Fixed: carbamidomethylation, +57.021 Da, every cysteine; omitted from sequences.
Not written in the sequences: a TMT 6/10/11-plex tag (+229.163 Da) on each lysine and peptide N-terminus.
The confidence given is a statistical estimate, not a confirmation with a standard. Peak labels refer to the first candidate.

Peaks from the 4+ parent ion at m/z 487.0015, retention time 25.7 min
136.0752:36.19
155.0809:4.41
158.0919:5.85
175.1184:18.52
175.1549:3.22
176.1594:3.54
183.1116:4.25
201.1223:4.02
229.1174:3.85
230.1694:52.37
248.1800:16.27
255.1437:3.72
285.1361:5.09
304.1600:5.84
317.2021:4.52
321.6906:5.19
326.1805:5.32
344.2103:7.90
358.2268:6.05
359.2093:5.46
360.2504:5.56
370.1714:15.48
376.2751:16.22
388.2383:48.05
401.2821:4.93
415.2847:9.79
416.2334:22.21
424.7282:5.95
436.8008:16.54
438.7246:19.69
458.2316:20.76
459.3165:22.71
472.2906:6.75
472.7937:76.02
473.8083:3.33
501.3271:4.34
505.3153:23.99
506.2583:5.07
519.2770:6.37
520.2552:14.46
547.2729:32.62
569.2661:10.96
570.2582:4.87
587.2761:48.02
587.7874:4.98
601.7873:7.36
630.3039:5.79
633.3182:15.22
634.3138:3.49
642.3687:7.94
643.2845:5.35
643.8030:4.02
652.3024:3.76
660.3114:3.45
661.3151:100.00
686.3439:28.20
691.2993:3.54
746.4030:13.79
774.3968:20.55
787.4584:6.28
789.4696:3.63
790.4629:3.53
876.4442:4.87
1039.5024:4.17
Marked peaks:
y1: 376.28
y2: 505.32
y3: 642.37
y3(2+): 321.69
b5: 876.44
b5(2+): 438.72
b6: 1039.50
b6(2+): 520.26
b7(2+): 601.79
b8(2+): 652.30
b8-NH3(2+): 643.80
a2: 459.32
Y immonium: 136.08
whole tag: 230.17
Best hit: RTEMEYYTHEK
Certainty: 99%
Theoretical neutral mass: 1943.9817 Da
Matched intensity: 25%
Bonds covered: 6 of 10
Precursor neutral mass: 1943.977 Da
Order taken from the database: R1-E5

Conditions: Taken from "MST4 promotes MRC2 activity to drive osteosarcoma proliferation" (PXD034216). The sample under study is from Homo sapiens. Conditions of this sample: strain: SaOS-2; material: osteosarcoma cells; tmt mix: MST4 overexpression and empty vector control, three replicates each. The proteins were cleaved with trypsin. MS/MS on Orbitrap Fusion, fragmentation by HCD.